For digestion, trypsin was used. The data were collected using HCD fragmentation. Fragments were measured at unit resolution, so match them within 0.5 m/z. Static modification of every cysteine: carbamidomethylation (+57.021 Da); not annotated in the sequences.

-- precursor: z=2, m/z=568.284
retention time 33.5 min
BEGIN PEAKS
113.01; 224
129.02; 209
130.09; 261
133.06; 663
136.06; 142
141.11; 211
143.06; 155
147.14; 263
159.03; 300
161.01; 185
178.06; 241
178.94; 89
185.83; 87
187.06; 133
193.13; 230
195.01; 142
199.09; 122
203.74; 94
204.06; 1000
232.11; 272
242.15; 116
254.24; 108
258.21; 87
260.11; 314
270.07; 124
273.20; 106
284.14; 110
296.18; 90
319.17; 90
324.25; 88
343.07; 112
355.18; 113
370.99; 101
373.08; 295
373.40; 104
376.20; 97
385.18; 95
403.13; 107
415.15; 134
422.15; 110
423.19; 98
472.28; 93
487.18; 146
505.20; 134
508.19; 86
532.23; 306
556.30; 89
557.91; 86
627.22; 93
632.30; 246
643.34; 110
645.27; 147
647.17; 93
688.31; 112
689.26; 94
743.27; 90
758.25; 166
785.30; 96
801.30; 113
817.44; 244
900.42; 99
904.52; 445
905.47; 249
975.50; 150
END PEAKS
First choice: CASGQCVLIK
Confidence: near certain, 99%
Runners-up: nothing close
Modified residues: only the fixed ones
Formula: C46H82N14O15S2
Cleavages seen: 9 of 9
Stretches of unproven order: none
Interpreted peaks: a2 = 204.06, a1 = 133.06, y8 = 904.52, y2 = 260.11, y3 = 373.08, b2 = 232.11, y1 = 147.14, y1-NH3 = 130.09, y8 isotope = 905.47, y5 = 632.30, y7 = 817.44, y1-H2O = 129.02, y9 = 975.50, b5-NH3 = 487.18, y2-H2O = 242.15, y3-H2O = 355.18, b4 = 376.20, y4 = 472.28, b6-NH3 = 647.17, b3 = 319.17